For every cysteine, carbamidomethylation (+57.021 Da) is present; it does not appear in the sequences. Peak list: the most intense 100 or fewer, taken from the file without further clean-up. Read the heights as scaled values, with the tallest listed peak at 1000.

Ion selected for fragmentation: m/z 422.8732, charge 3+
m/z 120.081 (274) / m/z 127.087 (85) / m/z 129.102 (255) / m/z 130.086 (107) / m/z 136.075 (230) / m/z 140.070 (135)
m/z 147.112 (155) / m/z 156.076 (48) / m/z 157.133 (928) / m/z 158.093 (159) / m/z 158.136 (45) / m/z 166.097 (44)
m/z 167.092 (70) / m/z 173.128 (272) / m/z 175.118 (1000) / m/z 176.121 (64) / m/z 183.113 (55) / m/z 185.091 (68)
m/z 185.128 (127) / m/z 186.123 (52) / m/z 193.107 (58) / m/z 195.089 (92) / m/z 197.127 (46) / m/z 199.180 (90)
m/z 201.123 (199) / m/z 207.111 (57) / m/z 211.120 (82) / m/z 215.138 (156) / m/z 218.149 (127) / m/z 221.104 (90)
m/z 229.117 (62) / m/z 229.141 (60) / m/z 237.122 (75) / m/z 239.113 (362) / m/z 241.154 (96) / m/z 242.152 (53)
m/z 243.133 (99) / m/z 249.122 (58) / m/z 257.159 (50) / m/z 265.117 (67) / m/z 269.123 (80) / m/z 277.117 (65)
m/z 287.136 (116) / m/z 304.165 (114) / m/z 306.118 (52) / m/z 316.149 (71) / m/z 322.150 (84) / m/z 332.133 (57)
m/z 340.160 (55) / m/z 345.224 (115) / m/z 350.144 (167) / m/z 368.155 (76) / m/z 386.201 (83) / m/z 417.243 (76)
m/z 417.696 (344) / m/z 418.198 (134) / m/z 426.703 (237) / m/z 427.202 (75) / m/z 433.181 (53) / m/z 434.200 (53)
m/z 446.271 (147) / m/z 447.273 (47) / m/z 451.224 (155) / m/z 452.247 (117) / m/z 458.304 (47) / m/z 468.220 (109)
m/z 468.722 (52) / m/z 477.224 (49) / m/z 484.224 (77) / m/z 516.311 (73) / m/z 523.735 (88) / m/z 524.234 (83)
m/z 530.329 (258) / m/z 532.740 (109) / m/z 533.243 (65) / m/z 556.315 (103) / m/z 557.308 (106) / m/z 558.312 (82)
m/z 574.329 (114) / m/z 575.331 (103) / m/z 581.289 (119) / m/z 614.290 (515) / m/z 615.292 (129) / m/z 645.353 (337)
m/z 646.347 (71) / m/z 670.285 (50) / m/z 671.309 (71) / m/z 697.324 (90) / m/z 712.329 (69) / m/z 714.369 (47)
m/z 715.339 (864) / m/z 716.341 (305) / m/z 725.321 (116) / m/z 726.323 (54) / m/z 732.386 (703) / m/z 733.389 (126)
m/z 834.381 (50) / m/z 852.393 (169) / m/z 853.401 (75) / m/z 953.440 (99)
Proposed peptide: ALEM[+15.9949]LQNEFR (35%); LCFNSDLELR (25%); another sequence or form (40%)
Different peptides fit this precursor.
Precursor neutral mass: 1265.598 Da
Explained peaks for the first candidate:
175.12: y1
451.22: y3
953.44: y7
477.22: y7^2+
185.13: b2
158.09: y1-NH3
434.20: y3-NH3
468.22: y7-H2O^2+
532.74: y8-H2O^2+
157.13: a2
120.08: immonium F
158.14: a2 isotope
176.12: y1 isotope
468.72: y7-H2O^2+ isotope
533.24: y8-H2O^2+ isotope

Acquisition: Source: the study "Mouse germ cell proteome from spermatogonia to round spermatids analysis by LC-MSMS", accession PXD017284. Sampled organism(s): Mus musculus. Sample details: material: male germ cells; fraction: fraction 1. Proteolysis was carried out with trypsin. Fragmentation: HCD; instrument: Q Exactive HF.